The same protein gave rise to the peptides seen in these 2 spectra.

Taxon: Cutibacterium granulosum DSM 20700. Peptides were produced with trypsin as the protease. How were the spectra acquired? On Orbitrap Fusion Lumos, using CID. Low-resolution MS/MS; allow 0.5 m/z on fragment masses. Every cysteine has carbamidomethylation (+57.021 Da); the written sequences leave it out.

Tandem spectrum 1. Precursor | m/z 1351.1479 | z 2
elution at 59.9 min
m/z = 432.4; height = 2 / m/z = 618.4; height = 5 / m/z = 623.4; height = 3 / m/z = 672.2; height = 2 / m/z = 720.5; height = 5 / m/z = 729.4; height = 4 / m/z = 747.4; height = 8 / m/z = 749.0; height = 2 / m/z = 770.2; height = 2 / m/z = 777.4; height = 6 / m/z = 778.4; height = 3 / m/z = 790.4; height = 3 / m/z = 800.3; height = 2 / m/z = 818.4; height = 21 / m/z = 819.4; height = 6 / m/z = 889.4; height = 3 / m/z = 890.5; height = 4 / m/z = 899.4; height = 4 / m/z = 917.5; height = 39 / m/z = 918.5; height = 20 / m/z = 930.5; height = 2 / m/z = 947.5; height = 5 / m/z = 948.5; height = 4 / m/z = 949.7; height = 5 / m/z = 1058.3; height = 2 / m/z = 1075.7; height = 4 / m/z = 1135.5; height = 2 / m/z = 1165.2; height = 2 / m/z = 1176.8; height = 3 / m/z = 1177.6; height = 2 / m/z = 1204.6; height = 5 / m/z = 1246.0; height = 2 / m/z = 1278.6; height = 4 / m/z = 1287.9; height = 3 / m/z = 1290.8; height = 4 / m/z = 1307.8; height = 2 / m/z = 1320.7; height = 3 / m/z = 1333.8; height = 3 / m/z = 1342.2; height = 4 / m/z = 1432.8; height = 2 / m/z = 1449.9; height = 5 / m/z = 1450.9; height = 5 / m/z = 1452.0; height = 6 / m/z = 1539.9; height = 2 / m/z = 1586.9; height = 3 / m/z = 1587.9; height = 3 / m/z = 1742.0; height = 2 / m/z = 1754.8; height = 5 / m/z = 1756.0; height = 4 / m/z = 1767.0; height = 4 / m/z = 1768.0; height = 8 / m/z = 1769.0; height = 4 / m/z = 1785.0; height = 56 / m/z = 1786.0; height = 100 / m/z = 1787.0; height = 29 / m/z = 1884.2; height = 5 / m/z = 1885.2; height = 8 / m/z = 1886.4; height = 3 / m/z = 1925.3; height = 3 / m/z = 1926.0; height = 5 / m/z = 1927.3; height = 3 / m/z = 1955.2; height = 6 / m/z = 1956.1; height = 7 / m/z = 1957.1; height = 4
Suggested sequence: FFHADEAVPTHCLTQGLGTIMEAR, almost certain
Ions assigned: [(432.4, "b3"), (618.4, "b5"), (720.5, "y6"), (729.4, "b6-H2O"), (747.4, "b6"), (777.4, "y7"), (778.4, "y7+i"), (790.4, "a7"), (818.4, "b7"), (819.4, "b7+i"), (889.4, "a8"), (890.5, "y8"), (899.4, "b8-H2O"), (917.5, "b8"), (918.5, "b8+i"), (930.5, "y9-NH3"), (947.5, "y9"), (948.5, "y9+i"), (1075.7, "y10"), (1176.8, "y11"), (1177.6, "y11+i"), (1342.2, "precursor-H2O²⁺"), (1432.8, "y13-NH3"), (1449.9, "y13"), (1450.9, "y13+i"), (1586.9, "y14"), (1587.9, "y14+i"), (1754.8, "b15"), (1767.0, "y16-H2O"), (1768.0, "y16-NH3"), (1769.0, "y16-NH3+i"), (1785.0, "y16"), (1884.2, "y17"), (1955.2, "y18"), (1956.1, "y18+i")]

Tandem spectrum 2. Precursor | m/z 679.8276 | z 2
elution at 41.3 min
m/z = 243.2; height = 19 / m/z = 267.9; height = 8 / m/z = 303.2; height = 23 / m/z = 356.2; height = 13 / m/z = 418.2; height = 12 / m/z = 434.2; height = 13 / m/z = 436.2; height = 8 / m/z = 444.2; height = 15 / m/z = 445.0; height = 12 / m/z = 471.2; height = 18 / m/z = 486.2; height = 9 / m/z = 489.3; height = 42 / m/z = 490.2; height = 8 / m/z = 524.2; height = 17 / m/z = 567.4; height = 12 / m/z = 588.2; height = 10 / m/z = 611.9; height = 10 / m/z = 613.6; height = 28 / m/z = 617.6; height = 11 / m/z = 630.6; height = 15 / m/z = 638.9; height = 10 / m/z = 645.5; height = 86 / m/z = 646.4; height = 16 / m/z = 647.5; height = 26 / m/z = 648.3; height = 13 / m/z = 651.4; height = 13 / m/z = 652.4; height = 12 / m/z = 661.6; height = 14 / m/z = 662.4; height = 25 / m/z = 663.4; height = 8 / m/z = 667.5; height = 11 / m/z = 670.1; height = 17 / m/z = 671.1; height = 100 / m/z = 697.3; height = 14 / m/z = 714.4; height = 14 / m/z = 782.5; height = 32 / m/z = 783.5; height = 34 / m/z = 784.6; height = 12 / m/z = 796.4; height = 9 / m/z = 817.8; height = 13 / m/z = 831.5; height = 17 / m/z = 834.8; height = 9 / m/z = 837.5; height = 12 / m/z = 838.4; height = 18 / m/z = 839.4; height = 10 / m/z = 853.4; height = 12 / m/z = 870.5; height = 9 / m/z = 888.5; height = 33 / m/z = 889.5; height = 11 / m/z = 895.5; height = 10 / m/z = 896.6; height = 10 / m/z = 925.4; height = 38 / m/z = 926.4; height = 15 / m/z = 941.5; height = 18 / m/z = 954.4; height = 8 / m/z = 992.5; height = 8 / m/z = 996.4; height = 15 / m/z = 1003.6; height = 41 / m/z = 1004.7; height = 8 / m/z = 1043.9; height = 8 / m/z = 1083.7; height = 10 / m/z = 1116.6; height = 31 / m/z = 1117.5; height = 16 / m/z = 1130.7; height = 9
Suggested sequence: NQLDGWGVADQR, almost certain
Ions assigned: [(243.2, "b2"), (303.2, "y2"), (356.2, "b3"), (418.2, "y3"), (471.2, "b4"), (489.3, "y4"), (490.2, "y4+i"), (588.2, "y5"), (645.5, "y6"), (646.4, "y6+i"), (671.1, "precursor-H2O²⁺"), (697.3, "b6-NH3"), (714.4, "b6"), (831.5, "y7"), (853.4, "b8-NH3"), (870.5, "b8"), (888.5, "y8"), (889.5, "y8+i"), (941.5, "b9"), (1003.6, "y9"), (1004.7, "y9+i"), (1116.6, "y10"), (1117.5, "y10+i")]

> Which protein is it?
Glucosamine-6-phosphate deaminase (nagB, U1EUA6).

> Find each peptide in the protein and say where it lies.
FFHADEAVPTHCLTQGLGTIMEAR (168-191), NQLDGWGVADQR (253-264).

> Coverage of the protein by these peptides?
36 of 265 residues, which is 14%.